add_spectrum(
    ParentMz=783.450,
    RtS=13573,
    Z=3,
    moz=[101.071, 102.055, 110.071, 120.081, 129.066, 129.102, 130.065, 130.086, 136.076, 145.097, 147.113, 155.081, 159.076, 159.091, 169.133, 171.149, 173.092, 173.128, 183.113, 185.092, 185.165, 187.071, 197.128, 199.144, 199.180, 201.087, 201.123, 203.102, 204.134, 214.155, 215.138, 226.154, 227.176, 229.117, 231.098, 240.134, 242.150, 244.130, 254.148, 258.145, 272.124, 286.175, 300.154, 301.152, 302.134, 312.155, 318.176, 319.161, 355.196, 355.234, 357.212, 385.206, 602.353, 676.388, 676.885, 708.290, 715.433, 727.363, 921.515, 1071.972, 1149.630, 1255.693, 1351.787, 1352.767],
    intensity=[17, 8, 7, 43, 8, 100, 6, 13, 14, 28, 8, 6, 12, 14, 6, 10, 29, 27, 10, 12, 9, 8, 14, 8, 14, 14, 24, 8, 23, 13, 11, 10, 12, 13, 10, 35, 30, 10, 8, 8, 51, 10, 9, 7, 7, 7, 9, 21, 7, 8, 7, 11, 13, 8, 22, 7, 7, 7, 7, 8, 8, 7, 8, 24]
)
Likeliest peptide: GDVIQIIEKPPVGTWLGLLN(+0.98)GK (very likely, 90%)
PTMs: deamidation on N20; Elemental formula: C109H178N26O31; Share of listed intensity explained: 46%; Protein: SAM and SH3 domain-containing protein 3 (SASH3, O75995); Position in protein: 199-220; Taxon: Homo sapiens; Precursor neutral mass: 2347.328 Da; Stretches of unproven order: G1-V3, Q5-K9, P11-W15, G17-L19
Assignments: y1-H2O 129.102, b3 272.124, int(VGT-H2O) 240.134, y13 1352.767, y2 204.134, y13++ 676.885, y3 319.161, imm. Q 101.071, imm. W 159.091, y6 602.353, y1-NH3 130.086, b4 385.206, a3 244.130, int(PVG) 254.148, int(IQI) 355.234, int(VGT) 258.145, y1 147.113, imm. E 102.055, y3-NH3 302.134, a4 357.212, int(EKP) 355.196, y12 1255.693, y7 715.433, y3-H2O 301.152

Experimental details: Source organism: Homo sapiens. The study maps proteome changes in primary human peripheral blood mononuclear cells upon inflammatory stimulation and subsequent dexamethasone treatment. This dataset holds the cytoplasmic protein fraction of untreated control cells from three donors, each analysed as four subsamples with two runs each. Conditions of this sample: material: peripheral blood mononuclear cells; treatment: untreated control; extract: cytoplasmic proteins; method: LC-MS/MS, Q Exactive. Digest: trypsin. Precursors were fragmented using HCD.